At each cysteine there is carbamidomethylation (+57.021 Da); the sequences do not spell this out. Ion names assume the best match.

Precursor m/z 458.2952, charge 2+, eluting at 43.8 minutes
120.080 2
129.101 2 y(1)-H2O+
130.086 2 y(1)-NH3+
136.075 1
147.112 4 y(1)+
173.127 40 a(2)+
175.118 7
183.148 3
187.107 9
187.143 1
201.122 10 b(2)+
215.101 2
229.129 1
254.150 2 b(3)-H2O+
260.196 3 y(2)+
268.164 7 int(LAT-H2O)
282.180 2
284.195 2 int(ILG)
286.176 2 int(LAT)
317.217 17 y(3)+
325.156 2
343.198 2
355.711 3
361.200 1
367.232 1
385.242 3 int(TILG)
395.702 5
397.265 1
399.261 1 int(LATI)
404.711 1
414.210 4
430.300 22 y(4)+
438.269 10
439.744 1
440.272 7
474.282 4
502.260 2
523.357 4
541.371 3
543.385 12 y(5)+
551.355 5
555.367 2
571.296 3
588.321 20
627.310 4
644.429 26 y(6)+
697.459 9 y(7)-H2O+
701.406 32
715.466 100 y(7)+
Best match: SLATILGLK
Probability: 0.99
Matched intensity: 64% | Bonds covered: 7 of 8 | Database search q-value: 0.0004

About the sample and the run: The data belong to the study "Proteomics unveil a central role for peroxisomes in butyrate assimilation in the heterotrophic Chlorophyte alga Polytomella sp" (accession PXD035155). The sample was sourced from Polytomella sp. SAG 198.80. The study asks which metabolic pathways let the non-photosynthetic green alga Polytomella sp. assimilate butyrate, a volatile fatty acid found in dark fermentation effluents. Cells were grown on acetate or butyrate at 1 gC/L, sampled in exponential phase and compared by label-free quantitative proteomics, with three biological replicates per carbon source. Sample details: strain: SAG 198.80; material: cells; medium: HAP medium with acetate (1 gC/L); time: exponential growth phase. Proteins were proteolysed with trypsin. Data acquired on Q Exactive HF.